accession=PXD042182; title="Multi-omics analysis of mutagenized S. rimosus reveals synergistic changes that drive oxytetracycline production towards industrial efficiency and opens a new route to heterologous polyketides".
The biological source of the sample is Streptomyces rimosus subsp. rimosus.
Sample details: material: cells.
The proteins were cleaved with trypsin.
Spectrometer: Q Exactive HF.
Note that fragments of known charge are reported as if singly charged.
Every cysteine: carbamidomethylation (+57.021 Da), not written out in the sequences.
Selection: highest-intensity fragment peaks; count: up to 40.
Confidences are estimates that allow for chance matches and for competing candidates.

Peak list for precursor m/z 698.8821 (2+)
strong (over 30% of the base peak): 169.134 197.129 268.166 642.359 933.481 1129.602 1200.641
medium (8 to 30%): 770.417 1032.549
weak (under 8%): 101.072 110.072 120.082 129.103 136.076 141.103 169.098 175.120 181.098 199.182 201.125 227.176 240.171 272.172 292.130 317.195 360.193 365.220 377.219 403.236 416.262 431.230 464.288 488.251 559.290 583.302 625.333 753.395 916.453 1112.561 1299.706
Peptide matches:
  PVAPVYQPEVAAR (prob. 99%)
Calculated monoisotopic mass: 1395.7510 Da; Error: -1.0 ppm; Intensity explained: 93%; Observed mass: 1395.750 Da
Fragment ions: 101.072 = imm Q | 136.076 = imm Y | 141.103 = AP-28 internal | 169.098 = AP internal | 169.134 = a2 | 175.120 = y1 | 197.129 = b2 | 240.171 = a3 | 268.166 = b3 | 292.130 = YQ internal | 317.195 = y3 | 360.193 = PVY internal | 365.220 = b4 | 416.262 = y4 | 431.230 = APVY internal | 464.288 = b5 | 488.251 = PVYQ internal | 625.333 = y6-17 | 642.359 = y6 | 753.395 = y7-17 | 770.417 = y7 | 916.453 = y8-17 | 933.481 = y8 | 1032.549 = y9 | 1129.602 = y10 | 1200.641 = y11 | 1299.706 = y12